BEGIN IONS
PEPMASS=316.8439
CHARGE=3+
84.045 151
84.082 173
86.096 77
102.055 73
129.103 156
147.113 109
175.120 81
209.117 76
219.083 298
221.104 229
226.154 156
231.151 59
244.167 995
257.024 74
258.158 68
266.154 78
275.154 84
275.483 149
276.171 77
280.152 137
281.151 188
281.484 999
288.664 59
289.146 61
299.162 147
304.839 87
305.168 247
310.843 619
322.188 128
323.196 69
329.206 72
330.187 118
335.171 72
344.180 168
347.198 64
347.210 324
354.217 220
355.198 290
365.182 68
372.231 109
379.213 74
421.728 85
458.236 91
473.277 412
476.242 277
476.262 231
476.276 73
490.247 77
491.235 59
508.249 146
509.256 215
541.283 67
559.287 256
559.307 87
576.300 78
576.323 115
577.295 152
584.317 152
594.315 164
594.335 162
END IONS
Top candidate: KFAETQPK
Reliability: firm
Close rivals: -
Modifications: none; Formula: C43H69N11O13; Calculated mass: 947.5076 Da; Intensity explained: 49%; Bonds covered: 6 of 7; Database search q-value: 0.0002; Organism: Homo sapiens
Peaks accounted for: 147.113: y(1) +K, 244.167: y(2) +P, 372.231: y(3) +Q, 473.277: y(4) +T, 276.171: b(2) +KF, 347.210: b(3) +A, 476.242: b(4) +E, 577.295: b(5) +T, 129.103: y(1)-18, 226.154: y(2)-18, 354.217: y(3)-18, 355.198: y(3)-17, 258.158: b(2)-18, 330.187: b(3)-17, 458.236: b(4)-18, 559.287: b(5)-18, 280.152: b(5)-18^2, 344.180: b(6)-18^2, 310.843: precursor-18^3, 84.045: imm. E-18, 84.082: imm. K-17, 102.055: imm. E

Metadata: The sample originates from Homo sapiens. Deep single-shot proteome profiling of a human induced pluripotent stem cell line using a two-meter monolithic silica C18 capillary column without prefractionation. There are no experimental groups; runs appear to be repeated analyses of three samples. Recorded for this sample: strain: 585A1 induced pluripotent stem cell line; material: cells. Proteins were subjected to digestion with trypsin. The peptides were measured on TripleTOF 5600.